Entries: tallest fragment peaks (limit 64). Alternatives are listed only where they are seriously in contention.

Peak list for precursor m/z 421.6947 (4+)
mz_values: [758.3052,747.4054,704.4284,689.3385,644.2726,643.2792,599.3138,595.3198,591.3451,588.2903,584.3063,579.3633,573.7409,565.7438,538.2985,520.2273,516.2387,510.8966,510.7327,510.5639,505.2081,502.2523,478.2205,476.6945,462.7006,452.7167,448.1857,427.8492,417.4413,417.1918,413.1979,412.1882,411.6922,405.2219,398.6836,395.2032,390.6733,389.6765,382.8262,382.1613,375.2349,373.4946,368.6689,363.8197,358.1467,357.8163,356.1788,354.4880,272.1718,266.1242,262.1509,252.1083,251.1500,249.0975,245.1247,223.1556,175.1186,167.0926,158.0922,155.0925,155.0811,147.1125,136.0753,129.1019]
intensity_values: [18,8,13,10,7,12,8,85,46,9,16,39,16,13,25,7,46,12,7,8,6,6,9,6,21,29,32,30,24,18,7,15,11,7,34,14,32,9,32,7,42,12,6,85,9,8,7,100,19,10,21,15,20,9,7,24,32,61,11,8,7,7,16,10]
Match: HNERQDDH[Carbamidomethyl]GYISR
P(correct): 75%
Alternatives: anything else - 25%
Explained peaks: imm. Y 136.08 | y1-NH3 158.09 | y1 175.12 | y2-NH3 245.12 | b2 252.11 | y2 262.15 | b8+++ 363.82 | y3 375.23 | b6-NH3++ 382.16 | b9+++ 382.83 | b6++ 390.67 | y6++ 395.20 | p-H2O++++ 417.19 | p-NH3++++ 417.44 | b7++ 448.19 | y7++ 452.72 | y11+++ 478.22 | y12+++ 516.24 | b4-NH3 520.23 | y4 538.30 | y9-NH3++ 565.74 | b9++ 573.74 | y5 595.32

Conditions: Source organism: Mus musculus. Proteins were proteolysed with trypsin. Precursors were fragmented using HCD; instrument: Q Exactive.